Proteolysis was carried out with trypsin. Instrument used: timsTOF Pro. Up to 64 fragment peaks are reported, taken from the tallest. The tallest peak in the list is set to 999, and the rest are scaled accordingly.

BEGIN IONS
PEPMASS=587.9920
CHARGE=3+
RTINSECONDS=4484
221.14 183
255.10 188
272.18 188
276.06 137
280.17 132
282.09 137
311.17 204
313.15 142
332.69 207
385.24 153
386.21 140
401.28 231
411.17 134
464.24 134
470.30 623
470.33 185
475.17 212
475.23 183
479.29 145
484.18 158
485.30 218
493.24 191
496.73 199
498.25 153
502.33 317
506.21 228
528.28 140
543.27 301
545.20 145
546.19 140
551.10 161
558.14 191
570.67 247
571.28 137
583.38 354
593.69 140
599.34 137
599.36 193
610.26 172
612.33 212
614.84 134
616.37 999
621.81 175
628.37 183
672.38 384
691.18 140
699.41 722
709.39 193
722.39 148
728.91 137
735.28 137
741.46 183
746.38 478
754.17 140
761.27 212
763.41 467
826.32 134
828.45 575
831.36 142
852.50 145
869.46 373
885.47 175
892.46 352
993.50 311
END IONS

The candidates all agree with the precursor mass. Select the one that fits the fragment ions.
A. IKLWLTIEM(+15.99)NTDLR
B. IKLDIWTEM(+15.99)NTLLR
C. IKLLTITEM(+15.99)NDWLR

B; IKLDIWTEM(+15.99)NTLLR.

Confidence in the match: very strong
Assignments:
616.37 → y5
699.41 → y6-CH4SO
470.30 → b4
828.45 → y7-CH4SO
746.38 → y6-NH3
763.41 → y6
583.38 → b5
892.46 → y7
502.33 → y4
993.50 → y8
401.28 → y3
485.30 → y4-NH3
599.36 → y5-NH3
621.81 → b10-H2O²⁺
385.24 → b6²⁺
852.50 → b7-H2O